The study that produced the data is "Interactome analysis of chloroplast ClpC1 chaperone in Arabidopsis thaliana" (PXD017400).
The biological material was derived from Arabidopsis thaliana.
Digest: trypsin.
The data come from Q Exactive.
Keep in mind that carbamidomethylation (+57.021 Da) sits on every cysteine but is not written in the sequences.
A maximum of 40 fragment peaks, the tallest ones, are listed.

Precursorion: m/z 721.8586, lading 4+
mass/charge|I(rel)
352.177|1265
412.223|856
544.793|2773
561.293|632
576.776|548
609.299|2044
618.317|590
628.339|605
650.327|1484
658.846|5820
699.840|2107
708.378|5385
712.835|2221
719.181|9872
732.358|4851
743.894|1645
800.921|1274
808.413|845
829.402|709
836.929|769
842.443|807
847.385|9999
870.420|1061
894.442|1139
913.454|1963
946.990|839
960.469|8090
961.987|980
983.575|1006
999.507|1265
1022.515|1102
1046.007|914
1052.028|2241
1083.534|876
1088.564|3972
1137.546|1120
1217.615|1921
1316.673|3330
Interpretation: FGFATMKSVEDANAVVEKLN(+0.98)GNTVEGR
Certainty: 0.90
Elemental formula: C124H198N34O43S
Error: -0.7 ppm
Matched intensity: 62%
Backbone bonds with an ion: 11 of 26
Residues whose order the peaks leave open: F1-S8, V9-A12, G21-N22, T23-R27
Labelled peaks:
y10++ 544.793
y5 561.293
y11++ 609.299
y12-NH3++ 650.327
y12++ 658.846
y13++ 708.378
y7 732.358
y14++ 743.894
y15++ 800.921
y8 847.385
b8 870.420
y9 960.469
y19-NH3++ 999.507
y10 1088.564
y11 1217.615
y12 1316.673